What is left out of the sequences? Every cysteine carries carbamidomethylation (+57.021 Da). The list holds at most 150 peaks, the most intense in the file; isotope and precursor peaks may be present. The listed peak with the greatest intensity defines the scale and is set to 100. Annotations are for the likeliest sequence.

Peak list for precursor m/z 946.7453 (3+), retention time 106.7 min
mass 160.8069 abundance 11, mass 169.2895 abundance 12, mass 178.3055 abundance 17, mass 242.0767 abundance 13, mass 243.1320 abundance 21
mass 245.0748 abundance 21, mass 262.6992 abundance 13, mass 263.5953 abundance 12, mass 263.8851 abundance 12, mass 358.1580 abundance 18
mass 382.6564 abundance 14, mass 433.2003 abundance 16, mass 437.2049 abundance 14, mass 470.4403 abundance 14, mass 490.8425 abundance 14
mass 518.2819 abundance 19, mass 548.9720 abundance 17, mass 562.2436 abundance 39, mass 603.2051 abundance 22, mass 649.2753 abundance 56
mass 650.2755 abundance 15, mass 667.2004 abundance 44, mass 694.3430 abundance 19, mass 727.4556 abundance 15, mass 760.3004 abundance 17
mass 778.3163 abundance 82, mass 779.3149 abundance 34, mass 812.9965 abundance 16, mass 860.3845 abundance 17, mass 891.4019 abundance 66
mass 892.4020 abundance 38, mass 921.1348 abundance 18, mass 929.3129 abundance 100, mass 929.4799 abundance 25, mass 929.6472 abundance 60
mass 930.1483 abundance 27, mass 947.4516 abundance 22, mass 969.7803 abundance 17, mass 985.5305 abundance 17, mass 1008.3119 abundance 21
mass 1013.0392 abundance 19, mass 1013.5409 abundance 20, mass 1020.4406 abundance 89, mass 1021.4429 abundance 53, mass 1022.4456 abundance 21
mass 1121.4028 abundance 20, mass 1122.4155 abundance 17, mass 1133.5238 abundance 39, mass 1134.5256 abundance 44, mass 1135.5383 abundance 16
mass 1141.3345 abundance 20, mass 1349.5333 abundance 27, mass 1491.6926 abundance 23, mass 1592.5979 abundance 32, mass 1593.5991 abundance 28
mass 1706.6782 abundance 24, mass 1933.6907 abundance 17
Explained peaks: 433.2003: y(3) +EER; 562.2436: y(4) +E; 649.2753: y(5) +S; 778.3163: y(6) +E; 891.4019: y(7) +L; 1020.4406: y(8) +E; 1133.5238: y(9) +L; 667.2004: b(6); 1008.3119: b(9) +PDE; 1121.4028: b(10) +I; 1592.5979: b(14); 760.3004: y(6)-H2O; 603.2051: b(6)-CH4SO; 243.1320: int. EI; 245.0748: int. DE; 358.1580: int. DEI; 650.2755: y(5) 13C; 779.3149: y(6) 13C; 892.4020: y(7) 13C; 1021.4429: y(8) 13C; 1022.4456: y(8) 13C2; 1122.4155: b(10) 13C; 1134.5256: y(9) 13C; 1135.5383: y(9) 13C2; 1593.5991: b(14) 13C
Peptide candidates:
1. GM(+15.99)EADM(+15.99)PDEINIDELLELESEEER - 90%
Chemical formula: C115H184N28O51S2
Calculated mass: 2837.2107 Da
Precursor mass error: +1.2 ppm
Matched intensity: 56%
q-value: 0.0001
From protein: Protein phosphatase 1 regulatory subunit 14A (PPP1R14A, Q96A00)
Measured neutral mass: 2837.214 Da

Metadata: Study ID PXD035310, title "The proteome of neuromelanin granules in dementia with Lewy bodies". This sample is of Homo sapiens origin. The peptides come from proteins digested with trypsin. Instrument = Orbitrap Fusion Lumos; fragmentation = HCD.